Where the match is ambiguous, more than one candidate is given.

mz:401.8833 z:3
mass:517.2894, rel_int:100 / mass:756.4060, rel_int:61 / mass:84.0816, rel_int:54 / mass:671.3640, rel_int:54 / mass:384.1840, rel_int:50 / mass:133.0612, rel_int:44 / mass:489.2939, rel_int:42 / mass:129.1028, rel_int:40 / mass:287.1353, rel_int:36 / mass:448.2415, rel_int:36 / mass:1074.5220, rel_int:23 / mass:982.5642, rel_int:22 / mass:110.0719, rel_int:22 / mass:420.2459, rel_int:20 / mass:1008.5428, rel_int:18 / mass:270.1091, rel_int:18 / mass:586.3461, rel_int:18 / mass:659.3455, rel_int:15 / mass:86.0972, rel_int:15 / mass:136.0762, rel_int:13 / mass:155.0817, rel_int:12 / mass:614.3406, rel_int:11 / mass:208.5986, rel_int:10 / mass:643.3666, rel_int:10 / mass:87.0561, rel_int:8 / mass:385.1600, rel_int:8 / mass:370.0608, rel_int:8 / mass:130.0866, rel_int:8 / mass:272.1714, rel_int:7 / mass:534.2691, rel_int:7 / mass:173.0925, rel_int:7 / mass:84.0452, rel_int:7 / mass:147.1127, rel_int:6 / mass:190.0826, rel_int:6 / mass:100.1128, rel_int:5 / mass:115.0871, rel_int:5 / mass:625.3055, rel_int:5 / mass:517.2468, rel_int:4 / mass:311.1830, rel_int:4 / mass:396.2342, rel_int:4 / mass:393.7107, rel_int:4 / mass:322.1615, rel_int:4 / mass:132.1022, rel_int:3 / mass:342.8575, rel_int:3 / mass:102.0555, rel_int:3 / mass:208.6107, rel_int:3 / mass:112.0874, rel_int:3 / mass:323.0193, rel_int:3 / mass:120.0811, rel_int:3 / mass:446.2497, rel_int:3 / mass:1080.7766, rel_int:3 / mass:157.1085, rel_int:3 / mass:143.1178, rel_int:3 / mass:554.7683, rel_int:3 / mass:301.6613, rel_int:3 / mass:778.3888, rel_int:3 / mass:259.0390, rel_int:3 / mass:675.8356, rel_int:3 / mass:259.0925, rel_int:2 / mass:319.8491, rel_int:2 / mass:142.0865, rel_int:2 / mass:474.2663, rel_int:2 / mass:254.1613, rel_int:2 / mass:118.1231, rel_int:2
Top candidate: RPGHPGQRGEL, probability 99%
PTMs: none
Theoretical neutral mass: 1202.6269 Da
Share of listed intensity explained: 22%
Bond coverage: 7 of 10
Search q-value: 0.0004
Protein match: Collagen alpha-3(V) chain (COL5A3, P25940)
Taxon: Homo sapiens
Measured neutral mass: 1202.628 Da
Ions assigned: {"y1": 132.1022, "y4": 474.2663, "y6": 659.3455, "y7": 756.4060, "b2": 254.1613, "b3": 311.1830, "b4": 448.2415, "b6++": 301.6613, "a4": 420.2459, "immonium E-H2O": 84.0452, "immonium L/I": 86.0972, "immonium E": 102.0555, "immonium H": 110.0719, "immonium R-NH3": 112.0874}

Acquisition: The sample was sourced from Homo sapiens. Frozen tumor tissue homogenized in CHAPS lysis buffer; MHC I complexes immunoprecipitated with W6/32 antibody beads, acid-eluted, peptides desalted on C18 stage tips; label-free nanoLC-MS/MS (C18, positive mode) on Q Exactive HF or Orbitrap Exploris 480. Sample details: material: lung tumor tissue; clinical group: non-small cell lung carcinoma; extract: MHC class I immunoprecipitation (W6/32), eluted peptides. The peptides were measured without protease digestion.